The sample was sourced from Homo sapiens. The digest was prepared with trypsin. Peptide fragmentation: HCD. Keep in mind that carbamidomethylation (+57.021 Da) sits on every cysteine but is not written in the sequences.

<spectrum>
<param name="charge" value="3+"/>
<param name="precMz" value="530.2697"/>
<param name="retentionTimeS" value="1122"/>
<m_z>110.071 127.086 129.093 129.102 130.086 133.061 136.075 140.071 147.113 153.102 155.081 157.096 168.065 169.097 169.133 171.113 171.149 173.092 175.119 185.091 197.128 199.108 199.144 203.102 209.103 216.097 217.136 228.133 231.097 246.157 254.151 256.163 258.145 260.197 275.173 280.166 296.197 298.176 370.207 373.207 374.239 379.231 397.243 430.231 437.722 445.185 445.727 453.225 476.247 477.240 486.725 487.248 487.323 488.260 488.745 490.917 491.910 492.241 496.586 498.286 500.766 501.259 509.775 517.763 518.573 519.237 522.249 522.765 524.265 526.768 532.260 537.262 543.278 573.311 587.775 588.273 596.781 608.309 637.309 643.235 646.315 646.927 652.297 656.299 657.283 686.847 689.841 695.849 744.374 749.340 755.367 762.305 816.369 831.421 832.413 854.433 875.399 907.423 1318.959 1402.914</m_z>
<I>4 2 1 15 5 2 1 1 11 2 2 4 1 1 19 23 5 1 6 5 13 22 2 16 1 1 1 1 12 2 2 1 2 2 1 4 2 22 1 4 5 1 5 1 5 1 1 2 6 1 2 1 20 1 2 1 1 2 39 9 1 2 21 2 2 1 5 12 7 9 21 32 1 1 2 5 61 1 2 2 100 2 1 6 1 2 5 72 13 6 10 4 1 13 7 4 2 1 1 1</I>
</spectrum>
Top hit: TPVVESARPN[+0.9840]STSSR, confident, 99%
Formula: C64H109N21O26
Mass error: +1.3 ppm
Matched intensity: 65%
Bonds covered: 10 of 14
Protein match: Autism susceptibility gene 2 protein (AUTS2, Q8WXX7)
Residues: 946-960
Organism: Homo sapiens
Order taken from the database: P9-N10, S11-S14
Assigned peaks:
* 169.133 = int PV-CO
* 171.113 = a2
* 171.149 = int VV-CO
* 175.119 = y1
* 197.128 = int PV
* 199.108 = b2
* 199.144 = int VV
* 280.166 = b3-H2O
* 296.197 = int PVV
* 298.176 = b3
* 379.231 = b4-H2O
* 397.243 = b4
* 453.225 = y8++
* 488.745 = y9++
* 496.586 = y14+++
* 517.763 = b10-H2O++
* 524.265 = prec-H2O+++
* 526.768 = b10++
* 532.260 = y10++
* 537.262 = y5
* 587.775 = y11-H2O++
* 588.273 = y11-NH3++
* 596.781 = y11++
* 637.309 = y12-H2O++
* 646.315 = y12++
* 686.847 = y13-H2O++
* 695.849 = y13++
* 744.374 = y14++
* 749.340 = y7